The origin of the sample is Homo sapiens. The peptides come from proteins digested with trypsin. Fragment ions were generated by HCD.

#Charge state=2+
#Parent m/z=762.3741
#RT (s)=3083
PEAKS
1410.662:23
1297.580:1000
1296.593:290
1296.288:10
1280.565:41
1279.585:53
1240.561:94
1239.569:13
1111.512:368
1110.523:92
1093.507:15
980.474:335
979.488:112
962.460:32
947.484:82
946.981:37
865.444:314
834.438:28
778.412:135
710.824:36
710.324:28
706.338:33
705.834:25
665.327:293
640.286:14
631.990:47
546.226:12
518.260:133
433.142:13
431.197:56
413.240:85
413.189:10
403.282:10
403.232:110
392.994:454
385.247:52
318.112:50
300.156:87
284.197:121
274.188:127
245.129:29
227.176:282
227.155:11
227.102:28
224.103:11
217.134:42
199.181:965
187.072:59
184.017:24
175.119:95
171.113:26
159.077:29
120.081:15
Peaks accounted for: y1 175.119; y2 274.188; y3 403.232; y4 518.260; y5 665.327; y6 778.412; y7 865.444; y8 980.474; y9 1111.512; y10 1240.561; y11 1297.580; y12 1410.662; y12++ 705.834; b2 227.176; b3 284.197; b4 413.240; y8-H2O 962.460; y9-H2O 1093.507; y11-H2O++ 640.286; a2 199.181; a4 385.247; int GE-CO 159.077; int IG 171.113; int GE 187.072; int IGE 300.156; int GEM 318.112; int IGEM 431.197; int GEMN[Deamidated] 433.142; imm F 120.081; y12++ iso1 706.338
Hits:
1. LIGEMN[Deamidated]SLFDEVR, 0.99
Modified residues: deamidation on N6 | Elemental formula: C66H106N16O23S | Monoisotopic mass: 1522.7337 Da | Protein's organism: Homo sapiens | Neutral mass: 1522.734 Da